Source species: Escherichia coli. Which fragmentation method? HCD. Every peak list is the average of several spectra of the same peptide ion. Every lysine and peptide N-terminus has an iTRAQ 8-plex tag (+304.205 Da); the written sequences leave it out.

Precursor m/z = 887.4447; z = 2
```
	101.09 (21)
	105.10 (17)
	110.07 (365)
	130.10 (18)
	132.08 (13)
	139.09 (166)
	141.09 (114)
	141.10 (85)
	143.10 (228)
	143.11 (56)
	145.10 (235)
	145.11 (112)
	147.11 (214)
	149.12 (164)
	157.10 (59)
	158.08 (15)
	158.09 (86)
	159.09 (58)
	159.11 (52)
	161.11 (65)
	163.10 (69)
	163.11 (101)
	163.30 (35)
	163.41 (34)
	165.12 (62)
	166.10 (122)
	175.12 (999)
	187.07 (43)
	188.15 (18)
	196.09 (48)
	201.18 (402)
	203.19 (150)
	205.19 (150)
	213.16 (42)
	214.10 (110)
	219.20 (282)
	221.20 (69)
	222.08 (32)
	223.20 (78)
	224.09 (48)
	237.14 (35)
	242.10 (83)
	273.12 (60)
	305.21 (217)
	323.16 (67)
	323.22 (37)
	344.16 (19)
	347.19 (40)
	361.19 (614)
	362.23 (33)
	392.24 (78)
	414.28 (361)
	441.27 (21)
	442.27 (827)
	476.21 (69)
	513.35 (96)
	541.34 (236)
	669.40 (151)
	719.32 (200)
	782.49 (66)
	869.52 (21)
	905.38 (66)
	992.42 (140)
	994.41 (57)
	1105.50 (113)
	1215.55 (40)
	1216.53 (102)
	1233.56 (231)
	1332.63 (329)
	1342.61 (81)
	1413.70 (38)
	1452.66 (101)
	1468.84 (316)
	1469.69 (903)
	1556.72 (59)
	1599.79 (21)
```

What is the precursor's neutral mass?
In daltons, 1772.875, from (m/z − 1.00728) × 2.

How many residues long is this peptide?
13 amino acid residues.

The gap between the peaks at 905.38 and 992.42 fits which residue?
The distance between the peaks is 87.04, which fits the residue mass of serine (S), 87.03.

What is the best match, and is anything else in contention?
1. HVQLSGEGWDADR - 99%

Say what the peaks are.
175.12 → y1
442.27 → b1
361.19 → y3
110.07 → immonium H
414.28 → a1
1332.63 → y12
541.34 → b2
1233.56 → y11
305.21 → cleaved tag
719.32 → y6
669.40 → b3
992.42 → y9
1105.50 → y10
1216.53 → y11-NH3
513.35 → a2
158.09 → y1-NH3
476.21 → y4
905.38 → y8
782.49 → b4
273.12 → y2-NH3
159.09 → immonium W
187.07 → internal-GE
1215.55 → y11-H2O
869.52 → b5
1599.79 → b12
344.16 → y3-NH3